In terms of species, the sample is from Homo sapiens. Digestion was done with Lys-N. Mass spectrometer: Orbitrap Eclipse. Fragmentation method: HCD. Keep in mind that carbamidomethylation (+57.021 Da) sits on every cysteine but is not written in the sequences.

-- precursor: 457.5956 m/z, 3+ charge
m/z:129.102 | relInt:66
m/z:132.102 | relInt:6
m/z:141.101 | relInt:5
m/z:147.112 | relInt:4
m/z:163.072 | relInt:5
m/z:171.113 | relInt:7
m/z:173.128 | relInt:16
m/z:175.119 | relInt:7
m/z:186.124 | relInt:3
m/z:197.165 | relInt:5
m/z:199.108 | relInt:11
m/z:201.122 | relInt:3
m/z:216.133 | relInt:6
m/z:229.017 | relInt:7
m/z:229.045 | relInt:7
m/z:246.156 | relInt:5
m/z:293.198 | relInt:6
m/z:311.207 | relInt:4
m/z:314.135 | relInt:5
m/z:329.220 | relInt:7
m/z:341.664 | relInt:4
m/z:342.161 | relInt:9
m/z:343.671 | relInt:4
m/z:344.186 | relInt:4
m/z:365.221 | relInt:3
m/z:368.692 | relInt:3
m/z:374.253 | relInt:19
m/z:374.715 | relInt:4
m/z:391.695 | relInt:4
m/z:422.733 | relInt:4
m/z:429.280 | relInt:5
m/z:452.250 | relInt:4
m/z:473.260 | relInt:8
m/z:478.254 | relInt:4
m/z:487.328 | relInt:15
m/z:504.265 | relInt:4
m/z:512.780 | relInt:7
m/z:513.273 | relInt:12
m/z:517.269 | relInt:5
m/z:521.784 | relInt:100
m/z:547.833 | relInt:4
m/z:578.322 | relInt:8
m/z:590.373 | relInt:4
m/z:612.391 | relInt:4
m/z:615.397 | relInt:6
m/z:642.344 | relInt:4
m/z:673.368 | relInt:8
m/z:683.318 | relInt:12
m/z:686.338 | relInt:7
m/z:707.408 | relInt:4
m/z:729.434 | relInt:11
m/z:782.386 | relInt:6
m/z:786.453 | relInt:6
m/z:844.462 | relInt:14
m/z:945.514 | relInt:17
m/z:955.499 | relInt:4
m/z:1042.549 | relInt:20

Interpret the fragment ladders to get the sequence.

A precursor at m/z 457.5956 with charge 3+ means a neutral mass of 1369.765 Da.

y fragments, read from the C-terminus, starting with one water and one proton (19.018):
y1 175.119: +156.101 = R
y2 246.156: +71.037 = A
y3 374.253: +128.097 = K
y4 487.328: +113.075 = L/I
y5 615.397: +128.069 = Q
y6 729.434: +114.037 = N
y7 844.462: +115.028 = D
y8 945.514: +101.052 = T
y9 1042.549: +97.035 = P
Gap from the last y ion to MH+: 328.22 = a gap, left open

With a proton (1.007) as the starting point, the b ladder from the N-terminus reads:
b2 216.133: +215.126 = possibly K + S
b3 329.220: +113.087 = L/I
b? 642.344: +313.124 = a gap, left open

Result: [gap 215.126]LPTDNQLKAR, incomplete where a mass is shown. Any L could be I.

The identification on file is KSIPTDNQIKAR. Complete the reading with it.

Gap 215.126 -> KS (215.127)
Its calculated mass is 1369.768 Da, and the precursor gives 1369.765.

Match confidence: 99%
Peak annotations: 173.13 -> int(SI-CO) | 175.12 -> y1+ | 199.11 -> b2-NH3+ | 201.12 -> int(SI) | 216.13 -> b2+ | 246.16 -> y2+ | 311.21 -> b3-H2O+ | 314.14 -> int(PTD) | 329.22 -> b3+ | 365.22 -> y6++ | 374.25 -> y3+ | 422.73 -> y7++ | 473.26 -> y8++ | 487.33 -> y4+ | 512.78 -> y9-H2O++ | 513.27 -> y9-NH3++ | 521.78 -> y9++ | 578.32 -> y10++ | 615.40 -> y5+ | 642.34 -> b6+ | 729.43 -> y6+ | 844.46 -> y7+ | 945.51 -> y8+ | 1042.55 -> y9+